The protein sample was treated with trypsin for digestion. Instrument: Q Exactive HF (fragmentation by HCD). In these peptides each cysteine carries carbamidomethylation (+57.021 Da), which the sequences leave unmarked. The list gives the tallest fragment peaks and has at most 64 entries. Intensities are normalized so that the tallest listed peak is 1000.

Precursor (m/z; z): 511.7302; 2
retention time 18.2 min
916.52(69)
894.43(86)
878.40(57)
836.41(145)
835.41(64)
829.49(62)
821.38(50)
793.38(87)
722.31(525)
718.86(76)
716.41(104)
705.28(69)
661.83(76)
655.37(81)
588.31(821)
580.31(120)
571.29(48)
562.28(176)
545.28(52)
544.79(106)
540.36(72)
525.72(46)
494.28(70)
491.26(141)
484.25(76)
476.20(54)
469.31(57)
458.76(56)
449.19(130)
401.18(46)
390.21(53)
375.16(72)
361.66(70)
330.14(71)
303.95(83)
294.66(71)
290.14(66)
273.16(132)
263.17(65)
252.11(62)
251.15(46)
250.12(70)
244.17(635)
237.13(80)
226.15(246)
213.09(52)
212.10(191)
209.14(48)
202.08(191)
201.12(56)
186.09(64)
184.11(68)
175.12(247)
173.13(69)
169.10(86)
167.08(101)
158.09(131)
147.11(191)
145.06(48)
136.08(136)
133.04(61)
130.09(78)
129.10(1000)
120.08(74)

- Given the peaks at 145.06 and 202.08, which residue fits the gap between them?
  The separation is 57.02, consistent with glycine (G) at residue mass 57.02.

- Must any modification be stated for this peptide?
  None to report.

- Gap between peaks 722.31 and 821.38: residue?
  A difference of 99.07 is observed; it matches valine (V), residue mass 99.07.

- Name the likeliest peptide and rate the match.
  SGGVCLNCR, high, 99%

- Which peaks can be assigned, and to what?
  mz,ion
133.04,C(cam) immonium
145.06,b2
158.09,y1-NH3
175.12,y1
202.08,b3
361.66,y5 2+
449.19,y3
562.28,y4
705.28,y5-NH3
722.31,y5
821.38,y6
878.40,y7

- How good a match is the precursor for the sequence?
  From the calculated m/z, 511.7289, an error of +2.5 ppm follows.

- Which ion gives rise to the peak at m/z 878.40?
  m/z 878.40 is assigned as y7, that is, the last 7 residues (GVCLNCR), charge 1+.

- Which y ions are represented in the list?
  y1, y3, y4, y5, y6 and y7.